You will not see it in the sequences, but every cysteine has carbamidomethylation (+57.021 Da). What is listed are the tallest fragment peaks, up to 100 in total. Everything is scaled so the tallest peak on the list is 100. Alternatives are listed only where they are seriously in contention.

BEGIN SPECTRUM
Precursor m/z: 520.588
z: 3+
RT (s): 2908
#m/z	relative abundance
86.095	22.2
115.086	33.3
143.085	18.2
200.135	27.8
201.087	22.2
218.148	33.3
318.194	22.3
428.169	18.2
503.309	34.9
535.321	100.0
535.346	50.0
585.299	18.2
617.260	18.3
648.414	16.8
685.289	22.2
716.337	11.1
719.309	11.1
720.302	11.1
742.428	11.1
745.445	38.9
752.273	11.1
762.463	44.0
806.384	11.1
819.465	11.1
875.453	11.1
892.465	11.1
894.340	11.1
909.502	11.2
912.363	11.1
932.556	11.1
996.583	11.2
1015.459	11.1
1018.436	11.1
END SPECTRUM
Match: AAEEYSM[+15.9949]NLGFLAK, 90%
Mods: oxidation on M7
Elemental formula: C69H106N16O23S
Calculated monoisotopic mass: 1558.7337 Da
Cleavages seen: 6 of 13
Order taken from the database: E3-S6, G10-L12, A13-K14
Matched peaks: 218.15 -> y_2 | 535.32 -> y_5 | 648.41 -> y_6 | 762.46 -> y_7 | 909.50 -> y_8 | 143.09 -> b_2 | 912.36 -> b_8 | 745.45 -> y_7-17 | 892.47 -> y_8-17 | 894.34 -> b_8-18 | 115.09 -> a_2 | 86.10 -> imm. L/I

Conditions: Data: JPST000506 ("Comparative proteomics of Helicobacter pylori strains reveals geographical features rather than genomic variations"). Sample details: organism: Helicobacter pylori. Peptides were produced with trypsin as the protease.